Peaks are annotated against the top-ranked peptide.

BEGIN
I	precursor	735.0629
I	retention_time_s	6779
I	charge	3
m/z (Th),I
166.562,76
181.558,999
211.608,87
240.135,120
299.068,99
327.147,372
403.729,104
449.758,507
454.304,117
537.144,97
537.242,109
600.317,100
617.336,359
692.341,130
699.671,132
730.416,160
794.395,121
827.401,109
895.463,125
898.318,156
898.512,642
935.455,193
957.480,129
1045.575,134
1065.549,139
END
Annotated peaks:
mz,ion
617.336,y6
730.416,y7 +I
898.512,y9 +PA
449.758,y9++
1045.575,y10 +F
Putative peptide: TTENLSLQSIAFPAIGTGNLR
Confidence: 60%
Not ruled out: anything else, 40%
Measured neutral mass: 2202.167 Da

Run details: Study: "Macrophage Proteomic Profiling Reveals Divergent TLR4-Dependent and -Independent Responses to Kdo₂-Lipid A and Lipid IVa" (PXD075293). The sample was taken from Mus musculus. Experimental condition: strain: immortalized bone-marrow-derived macrophages (iBMDM); material: cells; genotype: wild type; treatment: Pam3CSK4 priming then transfected Kdo2-lipid A (double stimulation); time: 6 h priming then 24 h transfection. The proteins had been digested by trypsin. The instrument was LTQ Orbitrap Elite, and the fragmentation method was HCD.